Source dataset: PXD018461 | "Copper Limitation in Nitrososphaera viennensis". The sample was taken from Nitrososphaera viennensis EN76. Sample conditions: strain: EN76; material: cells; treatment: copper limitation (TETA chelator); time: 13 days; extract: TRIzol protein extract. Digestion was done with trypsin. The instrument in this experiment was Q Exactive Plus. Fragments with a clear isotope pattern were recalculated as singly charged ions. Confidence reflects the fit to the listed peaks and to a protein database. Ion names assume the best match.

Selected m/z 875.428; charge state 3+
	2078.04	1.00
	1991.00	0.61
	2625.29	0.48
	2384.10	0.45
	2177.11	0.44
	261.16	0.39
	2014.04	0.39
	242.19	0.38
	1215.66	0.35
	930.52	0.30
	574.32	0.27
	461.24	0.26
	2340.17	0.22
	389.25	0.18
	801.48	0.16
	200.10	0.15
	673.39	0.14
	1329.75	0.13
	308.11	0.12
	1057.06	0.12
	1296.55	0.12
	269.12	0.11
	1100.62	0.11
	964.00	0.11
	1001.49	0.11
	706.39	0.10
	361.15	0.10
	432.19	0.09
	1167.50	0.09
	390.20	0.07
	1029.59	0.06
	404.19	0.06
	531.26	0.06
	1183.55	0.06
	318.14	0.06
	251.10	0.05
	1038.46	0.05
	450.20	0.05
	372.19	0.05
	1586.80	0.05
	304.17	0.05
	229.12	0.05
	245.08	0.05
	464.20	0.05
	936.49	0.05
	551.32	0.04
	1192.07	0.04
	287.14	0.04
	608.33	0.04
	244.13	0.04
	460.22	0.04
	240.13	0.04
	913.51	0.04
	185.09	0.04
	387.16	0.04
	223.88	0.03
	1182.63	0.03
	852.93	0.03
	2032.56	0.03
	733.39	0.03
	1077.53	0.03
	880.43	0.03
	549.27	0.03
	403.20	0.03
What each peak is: 242.19 = b2, 244.13 = y2-NH3, 261.16 = y2, 372.19 = y3-H2O, 389.25 = b3, 390.20 = y3, 461.24 = y4, 574.32 = y5, 608.33 = y11^2, 673.39 = y6, 801.48 = y7, 913.51 = y8-NH3, 930.52 = y8, 1029.59 = y9, 1038.46 = b9, 1100.62 = y10, 1167.50 = b10, 1183.55 = y21-NH3^2, 1215.66 = y11, 1296.55 = b11
Best hit: IKFC(+57.02)TTDGDEEIDAVEKVLAENK
Certainty: 0.99
Competing matches: n/a
Modifications: carbamidomethylation on C4
Matched intensity: 35%
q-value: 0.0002
Protein's organism: Nitrososphaera viennensis